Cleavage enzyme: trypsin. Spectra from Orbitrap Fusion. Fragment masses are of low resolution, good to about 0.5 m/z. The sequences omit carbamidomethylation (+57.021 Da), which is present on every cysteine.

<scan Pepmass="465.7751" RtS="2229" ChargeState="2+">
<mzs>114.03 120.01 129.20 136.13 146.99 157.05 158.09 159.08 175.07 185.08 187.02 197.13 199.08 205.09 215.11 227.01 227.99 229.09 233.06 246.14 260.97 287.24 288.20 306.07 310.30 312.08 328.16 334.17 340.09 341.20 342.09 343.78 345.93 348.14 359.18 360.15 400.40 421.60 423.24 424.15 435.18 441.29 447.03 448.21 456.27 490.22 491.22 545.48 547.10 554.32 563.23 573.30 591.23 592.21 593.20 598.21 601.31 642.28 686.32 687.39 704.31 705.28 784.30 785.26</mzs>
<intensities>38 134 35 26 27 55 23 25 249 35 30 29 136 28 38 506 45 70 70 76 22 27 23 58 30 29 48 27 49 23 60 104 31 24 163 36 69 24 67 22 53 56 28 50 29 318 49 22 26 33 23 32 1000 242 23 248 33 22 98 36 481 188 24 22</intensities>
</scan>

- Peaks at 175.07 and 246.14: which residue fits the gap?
  Taking the difference yields 71.07, in agreement with alanine (A), residue mass 71.04.

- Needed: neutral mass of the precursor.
  The m/z less the proton mass (1.00728), all multiplied by 2, is 929.536 Da.

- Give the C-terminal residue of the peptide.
  Arginine, written R.

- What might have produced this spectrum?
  {"(+42.01)-ALLTMIAR": "almost certain, 99%"}

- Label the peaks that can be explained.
  y1 at 175.07 | y2 at 246.14 | y3 at 359.18 | y4 at 490.22 | y5 at 591.23 | y6 at 704.31 | b1 at 114.03 | b2 at 227.01 | b3 at 340.09 | b4 at 441.29 | y1-18 at 157.05 | y2-17 at 229.09 | y5-18 at 573.30 | y6-18 at 686.32 | y6-18^2 at 343.78 | b4-18 at 423.24 | b5-18 at 554.32 | a2 at 199.08 | a3 at 312.08 | y3 iso1 at 360.15 | b4-18 iso1 at 424.15 | y4 iso1 at 491.22 | y5 iso1 at 592.21 | y6 iso1 at 705.28

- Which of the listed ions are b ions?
  b1, b2, b3 and b4.

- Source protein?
  Secretory 22, isoform B (Sec22, M9PGI6, Drosophila melanogaster), residues 2 to 9; it is shared, with other genes numbering 1.

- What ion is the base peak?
  The annotation at m/z 591.23 is y5, which stands for the last 5 residues (TMIAR), charge 1+.